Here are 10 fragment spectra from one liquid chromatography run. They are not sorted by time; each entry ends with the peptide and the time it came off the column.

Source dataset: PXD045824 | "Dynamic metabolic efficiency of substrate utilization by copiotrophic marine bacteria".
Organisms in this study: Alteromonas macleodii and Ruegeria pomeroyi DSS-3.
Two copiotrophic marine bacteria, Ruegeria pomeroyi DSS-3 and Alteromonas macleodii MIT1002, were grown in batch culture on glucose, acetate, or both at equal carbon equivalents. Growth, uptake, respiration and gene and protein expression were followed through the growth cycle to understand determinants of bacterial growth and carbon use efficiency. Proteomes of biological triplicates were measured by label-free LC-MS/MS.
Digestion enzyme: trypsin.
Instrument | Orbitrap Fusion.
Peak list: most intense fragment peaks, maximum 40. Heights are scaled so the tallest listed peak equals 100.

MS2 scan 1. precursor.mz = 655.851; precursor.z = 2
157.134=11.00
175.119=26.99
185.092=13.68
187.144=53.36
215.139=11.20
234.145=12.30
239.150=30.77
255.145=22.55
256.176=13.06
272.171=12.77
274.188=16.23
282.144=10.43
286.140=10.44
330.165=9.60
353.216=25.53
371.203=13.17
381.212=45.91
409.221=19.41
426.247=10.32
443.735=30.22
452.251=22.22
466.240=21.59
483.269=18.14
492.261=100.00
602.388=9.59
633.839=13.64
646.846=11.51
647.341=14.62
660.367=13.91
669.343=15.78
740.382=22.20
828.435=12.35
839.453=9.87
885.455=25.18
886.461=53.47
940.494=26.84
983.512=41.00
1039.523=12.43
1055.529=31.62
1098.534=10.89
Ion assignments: y1+ at 175.119, y2+ at 272.171, y4+ at 426.247, y5+ at 483.269, y6+ at 669.343, y7+ at 740.382, y8+ at 839.453, y9+ at 940.494, y10+ at 1055.529, b2+ at 256.176, b3+ at 371.203, b7+ at 828.435, b8+ at 885.455, b10+ at 1039.523, y2-NH3+ at 255.145, y4-NH3+ at 409.221, y5-NH3+ at 466.240, b2-NH3+ at 239.150, p-H2O++ at 646.846, p-NH3++ at 647.341
Possible identities:
1) VRDTVAWGPGPR (very high)
Another precursor seems to contribute: TLDPPEAAANVSK (2+, m/z 656.84): b2+ at 215.139, y2+ at 234.145, b3+ at 330.165, y7+ at 660.367, y9+ at 886.461, y10+ at 983.512, y11+ at 1098.534
RT: 58.0 min

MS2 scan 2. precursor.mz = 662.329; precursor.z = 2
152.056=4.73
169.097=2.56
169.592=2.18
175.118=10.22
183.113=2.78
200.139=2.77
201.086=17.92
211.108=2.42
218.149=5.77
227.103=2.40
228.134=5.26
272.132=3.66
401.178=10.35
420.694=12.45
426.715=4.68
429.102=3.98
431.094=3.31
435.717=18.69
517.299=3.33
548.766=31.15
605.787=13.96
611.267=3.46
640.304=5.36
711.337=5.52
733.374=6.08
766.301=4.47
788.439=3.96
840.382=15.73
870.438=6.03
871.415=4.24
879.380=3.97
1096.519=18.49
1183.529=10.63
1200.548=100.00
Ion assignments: y2+ at 218.149, y5+ at 517.299, y7+ at 733.374, y8+ at 870.438, y8++ at 435.717, y10+ at 1096.519, y10++ at 548.766, y11++ at 605.787, b2+ at 228.134, y8-H2O++ at 426.715, b2-NH3+ at 211.108, a2+ at 200.139
Possible identities:
1) INPEHSEGEIAK (very high)
RT: 40.0 min

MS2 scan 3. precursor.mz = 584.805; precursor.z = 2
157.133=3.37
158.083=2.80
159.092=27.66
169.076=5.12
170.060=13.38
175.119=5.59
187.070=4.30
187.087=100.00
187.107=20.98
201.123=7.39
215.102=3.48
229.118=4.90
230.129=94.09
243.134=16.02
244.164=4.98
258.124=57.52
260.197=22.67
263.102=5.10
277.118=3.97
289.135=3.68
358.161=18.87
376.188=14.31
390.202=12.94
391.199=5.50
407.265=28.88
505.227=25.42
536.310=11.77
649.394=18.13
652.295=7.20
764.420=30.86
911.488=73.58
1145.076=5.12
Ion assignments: y2+ at 260.197, y3+ at 407.265, y4+ at 536.310, y5+ at 649.394, y6+ at 764.420, y7+ at 911.488, b2+ at 258.124, a2+ at 230.129, int DL-CO at 201.123, int DL at 229.118, int LE at 243.134, int FD at 263.102, int EF at 277.118, int DLE at 358.161, int FDL at 376.188, int LEF at 390.202, int FDLE at 505.227, immonium W at 159.092
Possible identities:
1) AWFDLEFLK (very high)
RT: 132.6 min

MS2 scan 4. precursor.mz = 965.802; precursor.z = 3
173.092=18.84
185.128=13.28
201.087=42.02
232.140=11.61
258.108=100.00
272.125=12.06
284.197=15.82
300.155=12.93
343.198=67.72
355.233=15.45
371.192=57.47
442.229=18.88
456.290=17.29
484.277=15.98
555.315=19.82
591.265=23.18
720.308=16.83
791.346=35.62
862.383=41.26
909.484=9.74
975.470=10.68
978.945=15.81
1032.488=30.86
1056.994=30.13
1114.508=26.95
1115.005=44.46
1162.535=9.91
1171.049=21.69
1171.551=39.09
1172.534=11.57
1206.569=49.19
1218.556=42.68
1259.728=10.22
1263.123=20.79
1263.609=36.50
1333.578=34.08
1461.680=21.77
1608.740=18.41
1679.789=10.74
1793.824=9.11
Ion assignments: y2+ at 232.140, y5+ at 591.265, y6+ at 720.308, y7+ at 791.346, y8+ at 862.383, y9+ at 975.470, y10+ at 1032.488, y12+ at 1218.556, y13+ at 1333.578, y14+ at 1461.680, y15+ at 1608.740, y16+ at 1679.789, y17+ at 1793.824, y18++ at 978.945, y20++ at 1056.994, y21++ at 1114.508, y22++ at 1171.049, y23++ at 1206.569, y24++ at 1263.123, b2+ at 201.087, b3+ at 258.108, b4+ at 371.192, b5+ at 484.277, b6+ at 555.315, y22-NH3++ at 1162.535, a2+ at 173.092, a4+ at 343.198, int IA at 185.128, int DGV at 272.125, int GLI at 284.197, int EGL at 300.155, int GLIA at 355.233, y21++ isotope at 1115.005, y22++ isotope at 1171.551
Possible identities:
1) AEGLIAIDGVYNAFKDGEGLAAEC(+57.02)AQGR (very high)
RT: 130.4 min

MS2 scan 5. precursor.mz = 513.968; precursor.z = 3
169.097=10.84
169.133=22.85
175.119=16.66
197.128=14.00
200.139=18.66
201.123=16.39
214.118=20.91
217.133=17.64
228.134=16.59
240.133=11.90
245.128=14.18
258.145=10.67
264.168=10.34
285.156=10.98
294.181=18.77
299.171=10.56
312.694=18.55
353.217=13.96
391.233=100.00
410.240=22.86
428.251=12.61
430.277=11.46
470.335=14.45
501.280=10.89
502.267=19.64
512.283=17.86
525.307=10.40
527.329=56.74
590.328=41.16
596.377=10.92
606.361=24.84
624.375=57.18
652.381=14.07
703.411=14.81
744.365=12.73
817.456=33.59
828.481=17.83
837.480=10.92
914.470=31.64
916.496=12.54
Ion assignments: y2+ at 294.181, y3+ at 391.233, y5+ at 590.328, y6+ at 703.411, y7+ at 817.456, b2+ at 258.145, b4+ at 428.251, b5+ at 525.307, b6+ at 624.375, b6++ at 312.694, b8+ at 837.480, y4-H2O+ at 501.280, y4-NH3+ at 502.267, b2-H2O+ at 240.133, b4-H2O+ at 410.240, b6-H2O+ at 606.361, b7-H2O++ at 353.217, a6+ at 596.377, int PV-CO at 169.133, int PV at 197.128, int NI-CO at 200.139, int PF-CO at 217.133, int NI at 228.134, int PF at 245.128, int NIA at 299.171
Possible identities:
1) EKGLPVVNIAQPFK (very high)
Another precursor seems to contribute: VNALNPVAGETPLLK (3+, m/z 512.63): b2+ at 214.118, b3+ at 285.156, y4+ at 470.335, b5+ at 512.283, y8+ at 828.481
RT: 93.0 min

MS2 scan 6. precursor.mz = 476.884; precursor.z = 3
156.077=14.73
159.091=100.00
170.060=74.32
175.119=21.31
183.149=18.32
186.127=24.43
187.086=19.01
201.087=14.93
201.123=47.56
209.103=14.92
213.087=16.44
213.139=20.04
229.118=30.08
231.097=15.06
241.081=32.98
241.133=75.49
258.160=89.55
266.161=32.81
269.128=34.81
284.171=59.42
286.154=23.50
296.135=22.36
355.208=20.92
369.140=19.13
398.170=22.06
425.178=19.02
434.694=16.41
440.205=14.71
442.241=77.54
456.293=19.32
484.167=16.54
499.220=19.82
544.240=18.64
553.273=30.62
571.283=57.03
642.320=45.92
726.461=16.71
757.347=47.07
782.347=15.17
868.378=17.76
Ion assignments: y2+ at 284.171, y3+ at 355.208, y4+ at 442.241, y5+ at 571.283, y6+ at 642.320, y7+ at 757.347, b2+ at 286.154, b4+ at 544.240, y2-H2O+ at 266.161, y5-H2O+ at 553.273, y8-NH3+ at 868.378, y8-NH3++ at 434.694, y9-NH3++ at 499.220, a2+ at 258.160, int AE at 201.087, int VE-CO at 201.123, int AH at 209.103, int VE at 229.118, int SAH at 296.135, int ESAH at 425.178, immonium W at 159.091
Possible identities:
1) WVEEQDAESAHK (very high)
RT: 42.8 min

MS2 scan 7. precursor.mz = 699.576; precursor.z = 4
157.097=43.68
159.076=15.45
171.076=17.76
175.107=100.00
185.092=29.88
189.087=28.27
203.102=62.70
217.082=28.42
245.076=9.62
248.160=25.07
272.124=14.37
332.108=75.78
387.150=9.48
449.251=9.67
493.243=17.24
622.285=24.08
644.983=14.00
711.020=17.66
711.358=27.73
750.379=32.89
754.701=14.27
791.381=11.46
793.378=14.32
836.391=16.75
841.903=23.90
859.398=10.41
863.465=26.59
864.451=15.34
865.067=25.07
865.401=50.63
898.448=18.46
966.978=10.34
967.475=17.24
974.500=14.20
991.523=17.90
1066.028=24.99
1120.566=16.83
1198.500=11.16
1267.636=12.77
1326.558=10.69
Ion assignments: y2+ at 248.160, y4+ at 493.243, y5+ at 622.285, y6+ at 750.379, y7+ at 863.465, y8+ at 991.523, y9+ at 1120.566, y10+ at 1267.636, y13++ at 791.381, y14++ at 841.903, y15++ at 898.448, y16++ at 966.978, y16+++ at 644.983, y18++ at 1066.028, y18+++ at 711.020, y19+++ at 754.701, y22+++ at 865.067, b2+ at 203.102, y8-NH3+ at 974.500, b2-H2O+ at 185.092, b3-H2O+ at 272.124, a2+ at 175.107, int TG at 159.076, int TS-H2O at 171.076, int TS at 189.087, int SE at 217.082, int ED at 245.076, int SED at 332.108, int PTHL at 449.251, y18+++ isotope at 711.358, y22+++ isotope at 865.401, y16++ isotope at 967.475
Possible identities:
1) TTSEDMPTHLTGEQFEQLKENMTK (very high)
RT: 92.4 min

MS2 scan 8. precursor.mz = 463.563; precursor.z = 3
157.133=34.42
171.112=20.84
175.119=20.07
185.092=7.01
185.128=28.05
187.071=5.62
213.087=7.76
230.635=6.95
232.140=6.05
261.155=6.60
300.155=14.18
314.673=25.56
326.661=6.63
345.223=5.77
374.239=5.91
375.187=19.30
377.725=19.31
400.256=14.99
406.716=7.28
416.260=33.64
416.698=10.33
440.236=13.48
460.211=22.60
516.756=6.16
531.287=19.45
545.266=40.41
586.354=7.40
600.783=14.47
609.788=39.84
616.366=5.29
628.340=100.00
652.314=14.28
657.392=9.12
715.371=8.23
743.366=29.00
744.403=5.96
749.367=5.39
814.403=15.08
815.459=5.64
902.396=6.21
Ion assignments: y1+ at 175.119, y3++ at 230.635, y7++ at 416.698, y8++ at 460.211, y9++ at 516.756, y10++ at 545.266, y11++ at 609.788, b2+ at 171.112, b3+ at 300.155, y8-NH3+ at 902.396, y11-H2O++ at 600.783
Possible identities:
1) GLEGLSGAEDRER (very high)
Another precursor seems to contribute: LADPDALGR (2+, m/z 464.25): b2+ at 185.128, y2+ at 232.140, y3+ at 345.223, y4+ at 416.260, y5+ at 531.287, y6+ at 628.340, y7+ at 743.366, y8+ at 814.403
RT: 53.6 min

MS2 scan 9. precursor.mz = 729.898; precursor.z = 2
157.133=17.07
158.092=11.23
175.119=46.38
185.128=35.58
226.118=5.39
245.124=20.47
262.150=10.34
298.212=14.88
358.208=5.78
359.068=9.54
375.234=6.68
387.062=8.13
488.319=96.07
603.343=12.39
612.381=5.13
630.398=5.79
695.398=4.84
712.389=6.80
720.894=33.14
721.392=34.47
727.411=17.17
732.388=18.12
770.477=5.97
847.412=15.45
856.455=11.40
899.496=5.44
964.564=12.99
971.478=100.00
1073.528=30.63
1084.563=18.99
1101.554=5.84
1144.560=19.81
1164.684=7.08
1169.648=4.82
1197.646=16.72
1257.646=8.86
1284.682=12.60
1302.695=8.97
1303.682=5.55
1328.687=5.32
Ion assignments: y1+ at 175.119, y2+ at 262.150, y3+ at 375.234, y4+ at 488.319, y5+ at 603.343, y6+ at 732.388, y7+ at 847.412, b2+ at 185.128, b3+ at 298.212, b6+ at 612.381, b7+ at 727.411, b8+ at 856.455, b9+ at 971.478, b10+ at 1084.563, b11+ at 1197.646, b12+ at 1284.682, y1-NH3+ at 158.092, y2-NH3+ at 245.124, y3-NH3+ at 358.208, y9-NH3+ at 1073.528, y10-NH3+ at 1144.560, y11-NH3+ at 1257.646, y12-NH3+ at 1328.687, a2+ at 157.133, a11+ at 1169.648, p-H2O++ at 720.894, p-NH3++ at 721.392
Possible identities:
1) LALASRDEDLLSR (very high)
RT: 75.3 min

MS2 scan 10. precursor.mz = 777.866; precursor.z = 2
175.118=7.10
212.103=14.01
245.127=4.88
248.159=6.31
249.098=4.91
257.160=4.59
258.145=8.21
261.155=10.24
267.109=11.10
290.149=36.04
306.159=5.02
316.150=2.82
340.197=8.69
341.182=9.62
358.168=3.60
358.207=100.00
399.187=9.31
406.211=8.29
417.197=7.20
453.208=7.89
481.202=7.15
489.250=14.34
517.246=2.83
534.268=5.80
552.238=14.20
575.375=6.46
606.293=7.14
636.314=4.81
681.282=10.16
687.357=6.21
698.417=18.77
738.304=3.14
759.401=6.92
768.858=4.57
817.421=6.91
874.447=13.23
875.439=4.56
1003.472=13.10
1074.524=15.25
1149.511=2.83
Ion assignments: y3+ at 406.211, y4+ at 534.268, y7+ at 817.421, y8+ at 874.447, y10+ at 1074.524, y11++ at 606.293, b4+ at 481.202, b5+ at 552.238, b6+ at 681.282, b7+ at 738.304, b11+ at 1149.511, y2-H2O+ at 257.160, y2-NH3+ at 258.145, y4-NH3+ at 517.246, a3+ at 316.150, a4+ at 453.208, p-H2O++ at 768.858, int GPSV at 341.182
Possible identities:
1) VDEHAEGPSVQMQK (very high)
RT: 45.5 min